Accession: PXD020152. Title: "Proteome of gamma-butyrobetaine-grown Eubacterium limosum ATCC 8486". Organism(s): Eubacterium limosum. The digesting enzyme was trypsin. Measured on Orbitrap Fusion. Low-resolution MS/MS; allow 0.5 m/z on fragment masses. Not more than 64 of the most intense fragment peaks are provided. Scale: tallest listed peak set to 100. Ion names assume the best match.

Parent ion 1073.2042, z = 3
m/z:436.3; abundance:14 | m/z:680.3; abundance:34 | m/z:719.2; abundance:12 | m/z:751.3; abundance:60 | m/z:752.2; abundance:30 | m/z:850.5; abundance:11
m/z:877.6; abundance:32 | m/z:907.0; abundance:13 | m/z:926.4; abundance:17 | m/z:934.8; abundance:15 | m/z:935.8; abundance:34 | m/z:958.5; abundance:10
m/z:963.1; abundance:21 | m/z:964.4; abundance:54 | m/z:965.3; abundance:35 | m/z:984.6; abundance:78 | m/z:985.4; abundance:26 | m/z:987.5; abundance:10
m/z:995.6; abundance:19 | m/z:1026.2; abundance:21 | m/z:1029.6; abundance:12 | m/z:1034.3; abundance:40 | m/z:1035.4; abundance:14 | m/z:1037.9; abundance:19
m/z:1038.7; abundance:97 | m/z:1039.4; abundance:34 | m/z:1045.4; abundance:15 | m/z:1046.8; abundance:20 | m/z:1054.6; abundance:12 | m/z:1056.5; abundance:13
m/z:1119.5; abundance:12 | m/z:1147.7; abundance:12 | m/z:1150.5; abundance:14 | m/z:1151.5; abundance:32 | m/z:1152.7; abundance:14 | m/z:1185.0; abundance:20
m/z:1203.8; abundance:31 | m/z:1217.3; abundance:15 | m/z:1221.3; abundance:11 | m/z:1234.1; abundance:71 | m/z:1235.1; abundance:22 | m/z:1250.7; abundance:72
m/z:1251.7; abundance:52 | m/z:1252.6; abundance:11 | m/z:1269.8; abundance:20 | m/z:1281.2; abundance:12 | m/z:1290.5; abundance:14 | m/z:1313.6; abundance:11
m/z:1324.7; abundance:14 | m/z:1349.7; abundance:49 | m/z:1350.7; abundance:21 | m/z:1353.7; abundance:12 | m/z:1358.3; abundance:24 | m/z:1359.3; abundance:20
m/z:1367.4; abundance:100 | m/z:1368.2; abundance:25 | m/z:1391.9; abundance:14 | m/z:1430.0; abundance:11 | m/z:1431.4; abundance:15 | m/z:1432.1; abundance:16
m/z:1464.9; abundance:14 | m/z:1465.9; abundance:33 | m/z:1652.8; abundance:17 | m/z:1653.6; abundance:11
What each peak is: 1367.4 = y25++; 1038.7 = b9; 984.6 = y18++; 1250.7 = b11; 1234.1 = b23++; 751.3 = y6; 964.4 = y8; 1251.7 = b11 iso1; 1349.7 = b12; 1034.3 = y19++ or b19++; 965.3 = y8 iso1; 680.3 = y5; 877.6 = b16++ or y16++; 1151.5 = b10; 1203.8 = y22++; 752.2 = y6 iso1; 1358.3 = y25-H2O++; 1350.7 = b12 iso1; 1269.8 = b24++; 1185.0 = b22++; 1652.8 = b15; 1432.1 = y26++; 934.8 = y17++; 1045.4 = y9-H2O; 1391.9 = b26++; 1464.9 = b13; 436.3 = y3; 1152.7 = b10 iso1; 1150.5 = y10; 850.5 = y7
Matches:
  ELLEPTEILLVVDGMTGQESVNVADEFNR (0.99)
PTMs: none | Calculated mass: 3216.5860 Da | Mass error: +1.5 ppm | Share of listed intensity explained: 66% | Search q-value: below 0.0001 | Species: Eubacterium limosum | Neutral mass: 3216.591 Da | Order not shown by the fragments: E1-L3, P5-E7, G14-M15, T16-E19, S20-V21, D25-E26, F27-R29